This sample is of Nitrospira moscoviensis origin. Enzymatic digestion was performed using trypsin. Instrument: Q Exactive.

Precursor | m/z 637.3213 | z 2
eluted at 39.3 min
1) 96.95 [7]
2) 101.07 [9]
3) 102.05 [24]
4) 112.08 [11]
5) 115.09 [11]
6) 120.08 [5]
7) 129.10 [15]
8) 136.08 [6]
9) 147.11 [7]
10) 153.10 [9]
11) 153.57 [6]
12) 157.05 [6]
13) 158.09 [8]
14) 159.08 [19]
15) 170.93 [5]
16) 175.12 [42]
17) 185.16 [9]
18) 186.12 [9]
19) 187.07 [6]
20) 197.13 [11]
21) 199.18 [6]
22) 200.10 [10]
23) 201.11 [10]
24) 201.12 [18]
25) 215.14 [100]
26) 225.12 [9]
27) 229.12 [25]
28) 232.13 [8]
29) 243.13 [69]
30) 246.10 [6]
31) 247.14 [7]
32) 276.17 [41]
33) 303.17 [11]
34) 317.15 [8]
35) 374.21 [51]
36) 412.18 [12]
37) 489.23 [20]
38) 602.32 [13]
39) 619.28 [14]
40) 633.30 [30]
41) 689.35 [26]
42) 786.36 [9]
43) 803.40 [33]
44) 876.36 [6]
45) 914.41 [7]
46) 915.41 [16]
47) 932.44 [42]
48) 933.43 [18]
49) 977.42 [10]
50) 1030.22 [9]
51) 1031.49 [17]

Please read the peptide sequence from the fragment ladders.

The precursor has m/z 637.3213 and charge 2+, which gives a neutral mass of 1272.628 Da.

Take water plus a proton (19.018) as the start and read the y series from the C-terminus:
y1 175.12: +156.10 = R
y 303.17: +128.05 = a gap (could be Q, or A + G, in either order)
y 374.21: +71.04 = A
y 489.23: +115.02 = D
y 602.32: +113.09 = L/I
y 689.35: +87.03 = S
y 803.40: +114.05 = N
y 932.44: +129.04 = E
y 1031.49: +99.05 = V
The gap from the last y ion to the whole peptide (MH+) is 242.15, which corresponds to a gap (could be E + L/I, or K + N, in either order)

That gives <gap 242.15>VENSLDA<gap 128.05>R; these steps do not settle the rest. I and L are not distinguished.

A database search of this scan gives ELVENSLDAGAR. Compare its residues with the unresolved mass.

EL accounts for the 242.15 gap (calc. 242.127).
GA accounts for the 128.05 gap (calc. 128.059).
Calculated mass 1272.631 Da; observed 1272.628 Da.

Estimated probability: 99%
Assigned peaks: 102.05 = a1; 158.09 = y1-NH3; 159.08 = internal-DA-CO; 175.12 = y1; 187.07 = internal-DA; 200.10 = internal-AGA; 201.12 = internal-SL; 215.14 = a2; 225.12 = b2-H2O; 229.12 = internal-VE; 243.13 = b2; 303.17 = y3; 374.21 = y4; 489.23 = y5; 602.32 = y6; 689.35 = y7; 786.36 = y8-NH3; 803.40 = y8; 915.41 = y9-NH3; 932.44 = y9; 1031.49 = y10